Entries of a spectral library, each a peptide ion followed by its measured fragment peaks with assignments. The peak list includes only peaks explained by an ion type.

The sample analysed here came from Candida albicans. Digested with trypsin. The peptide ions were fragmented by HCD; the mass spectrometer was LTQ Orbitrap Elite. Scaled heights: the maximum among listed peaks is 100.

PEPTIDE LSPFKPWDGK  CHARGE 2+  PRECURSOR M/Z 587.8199
120.082 29 Imm-F
129.103 58 y1-H2O
147.114 19 y1
159.092 14 Imm-W
173.130 61 a2
183.114 20 b2-H2O
187.109 100 y2-NH3
201.125 69 b2
204.135 31 y2
217.135 29 internal PF-CO
245.130 16 internal PF
487.761 36 y8++
531.278 12 y9++
602.296 55 y5
730.392 18 y6
877.461 13 y7
974.518 14 y8
ID confidence: very high, 99%

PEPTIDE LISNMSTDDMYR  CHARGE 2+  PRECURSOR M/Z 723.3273
104.054 6 Imm-M
136.076 17 Imm-Y
175.120 20 y1
199.182 100 a2
201.124 6 internal IS
202.083 25 internal SN
227.177 31 b2
338.184 6 y2
469.226 21 y3
584.254 15 y4
699.281 7 y5
800.328 16 y6
887.362 43 y7
1018.405 17 y8
1132.444 10 y9
1219.480 59 y10
ID confidence: very high, 99%

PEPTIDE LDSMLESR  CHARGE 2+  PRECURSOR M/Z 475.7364
104.054 12 Imm-M
112.088 6 Imm-R-NH3
158.093 12 y1-NH3
175.120 38 y1
191.086 10 internal SM-CO
201.125 51 a2
211.109 7 b2-H2O
219.081 10 internal SM
229.120 52 b2
243.135 7 internal LE
245.126 12 y2-NH3
262.153 54 y2
298.141 13 b3-H2O
316.152 18 b3
391.196 26 y3
504.281 61 y4
635.322 21 y5
722.355 100 y6
819.370 15 y7-H2O
837.382 65 y7
ID confidence: very high, 99%

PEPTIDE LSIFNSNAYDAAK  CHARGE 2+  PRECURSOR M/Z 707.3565
120.082 100 Imm-F
129.103 51 y1-H2O
136.076 49 Imm-Y
147.114 44 y1
173.130 79 a2
183.114 23 b2-H2O
201.125 79 b2
289.188 24 y3
296.198 62 b3-H2O
404.216 31 y4
567.281 29 y5
752.366 24 y7
839.395 50 y8
953.435 63 y9
1100.509 59 y10
ID confidence: very high, 99%